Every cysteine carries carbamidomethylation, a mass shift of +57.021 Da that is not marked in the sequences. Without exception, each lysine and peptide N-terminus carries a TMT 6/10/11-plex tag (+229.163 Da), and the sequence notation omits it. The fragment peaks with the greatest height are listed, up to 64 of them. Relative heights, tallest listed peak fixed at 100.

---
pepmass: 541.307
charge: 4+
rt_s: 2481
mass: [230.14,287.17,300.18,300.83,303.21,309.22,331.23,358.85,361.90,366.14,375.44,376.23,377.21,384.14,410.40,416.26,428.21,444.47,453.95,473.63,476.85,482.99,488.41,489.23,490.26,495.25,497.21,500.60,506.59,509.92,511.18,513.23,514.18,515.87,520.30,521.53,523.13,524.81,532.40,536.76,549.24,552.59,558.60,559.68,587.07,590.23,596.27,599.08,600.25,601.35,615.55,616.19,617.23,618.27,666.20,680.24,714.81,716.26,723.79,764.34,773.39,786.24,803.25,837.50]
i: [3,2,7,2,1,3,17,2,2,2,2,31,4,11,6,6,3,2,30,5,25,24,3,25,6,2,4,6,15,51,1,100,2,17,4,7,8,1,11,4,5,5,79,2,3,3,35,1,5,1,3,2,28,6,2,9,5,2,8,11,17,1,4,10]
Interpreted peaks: 376.23 -> y1+ +K | 489.23 -> y2+ +L | 617.23 -> y3+ +Q | 680.24 -> b7++ | 453.95 -> b7+++ | 773.39 -> b9++ +SV | 515.87 -> b9+++ | 837.50 -> b10++ +Q | 558.60 -> b10+++ | 764.34 -> b9-H2O++ | 331.23 -> a1+ | 482.99 -> y10+++ or b8+++ | 596.27 -> b11+++ or y11-H2O+++ | 723.79 -> y10++ or b8++ | 377.21 -> y1+ isotope | 490.26 -> y2+ isotope | 618.27 -> y3+ isotope
Hits: {"EKDDHFESVQLK": "confident"}
PTMs: only the fixed ones; Monoisotopic mass: 2161.1988 Da; Backbone bonds with an ion: 4 of 11; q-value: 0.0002; Protein match: Endosome/lysosome-associated apoptosis and autophagy regulator family member 2 (Elapor2, Q3UZV7); Protein positions: 1010-1021; Taxon: Mus musculus; Neutral mass: 2161.199 Da; Order not shown by the fragments: E1-E7, S8-V9

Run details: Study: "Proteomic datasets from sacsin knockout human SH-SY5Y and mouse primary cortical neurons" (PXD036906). Taxonomy: Mus musculus. Proteins were cut into peptides with trypsin. The fragmentation method was CID. Expect fragment mass errors of up to 0.5 m/z.